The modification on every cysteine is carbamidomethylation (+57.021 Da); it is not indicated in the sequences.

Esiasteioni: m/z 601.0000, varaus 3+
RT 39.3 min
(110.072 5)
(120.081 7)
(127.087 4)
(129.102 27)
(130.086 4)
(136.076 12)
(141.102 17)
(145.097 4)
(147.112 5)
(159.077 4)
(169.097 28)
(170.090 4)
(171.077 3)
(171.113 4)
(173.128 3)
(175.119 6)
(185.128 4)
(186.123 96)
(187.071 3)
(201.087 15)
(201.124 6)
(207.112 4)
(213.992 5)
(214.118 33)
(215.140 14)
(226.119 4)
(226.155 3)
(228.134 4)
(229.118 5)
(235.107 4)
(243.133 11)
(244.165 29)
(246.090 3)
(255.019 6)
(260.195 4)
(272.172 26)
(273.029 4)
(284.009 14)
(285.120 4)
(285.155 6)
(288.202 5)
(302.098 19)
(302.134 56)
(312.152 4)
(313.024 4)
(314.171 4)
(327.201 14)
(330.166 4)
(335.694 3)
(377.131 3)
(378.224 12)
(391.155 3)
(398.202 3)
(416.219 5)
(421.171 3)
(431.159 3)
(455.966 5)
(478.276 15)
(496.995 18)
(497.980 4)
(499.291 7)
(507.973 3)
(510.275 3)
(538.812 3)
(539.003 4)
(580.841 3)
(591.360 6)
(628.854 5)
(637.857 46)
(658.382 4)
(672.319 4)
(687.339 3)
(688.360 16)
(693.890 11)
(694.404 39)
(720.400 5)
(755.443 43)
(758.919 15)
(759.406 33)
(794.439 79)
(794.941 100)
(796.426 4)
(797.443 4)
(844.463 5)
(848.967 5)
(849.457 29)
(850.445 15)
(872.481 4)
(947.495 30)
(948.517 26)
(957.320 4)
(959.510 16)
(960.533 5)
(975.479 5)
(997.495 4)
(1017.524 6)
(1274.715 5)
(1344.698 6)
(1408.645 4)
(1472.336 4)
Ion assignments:
147.112,y1
244.165,y2
478.276,y4
591.360,y5
720.400,y6
948.517,y8
538.812,y9²⁺
1274.715,y11
637.857,y11²⁺
694.404,y12²⁺
758.919,y13²⁺
794.439,y14²⁺
214.118,b2
285.155,b3
129.102,y1-H2O
130.086,y1-NH3
226.155,y2-H2O
416.219,y7-H2O²⁺
628.854,y11-H2O²⁺
186.123,a2
314.171,internal AEL
327.201,internal PTK
110.072,imm(H)
794.941,y14²⁺ 13C
Peptide matches:
* NVAELPTKVEEIPHPK, 0.99
Cleavages seen: 11 of 15
Protein: Ubiquitin carboxyl-terminal hydrolase 1 (USP1, O94782)
Protein positions: 225-240

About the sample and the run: The sample under study is from Homo sapiens. Digest: trypsin. The spectra were recorded with HCD fragmentation.